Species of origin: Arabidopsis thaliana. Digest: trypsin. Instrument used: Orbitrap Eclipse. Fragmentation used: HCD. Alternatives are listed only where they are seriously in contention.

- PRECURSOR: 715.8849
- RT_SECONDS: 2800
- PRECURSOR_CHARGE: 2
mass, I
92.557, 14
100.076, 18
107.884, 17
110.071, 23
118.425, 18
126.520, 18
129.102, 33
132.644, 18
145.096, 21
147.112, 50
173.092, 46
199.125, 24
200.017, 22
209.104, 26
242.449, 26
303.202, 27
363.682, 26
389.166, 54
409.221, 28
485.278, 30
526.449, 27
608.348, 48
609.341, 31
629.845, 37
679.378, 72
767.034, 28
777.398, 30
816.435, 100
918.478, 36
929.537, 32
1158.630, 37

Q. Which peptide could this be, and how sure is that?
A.
- ATTDLLHAGFTGVK (secure)

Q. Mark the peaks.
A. [(110.071, "immonium H"), (129.102, "y1-H2O"), (145.096, "a2"), (147.112, "y1"), (173.092, "b2"), (209.104, "int(HA)"), (303.202, "y3"), (389.166, "b4"), (608.348, "y6"), (629.845, "y12(2+)"), (679.378, "y7"), (816.435, "y8")]

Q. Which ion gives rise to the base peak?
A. The peak at m/z 816.435 is assigned to y8, which represents the last 8 residues (HAGFTGVK), charge 1+.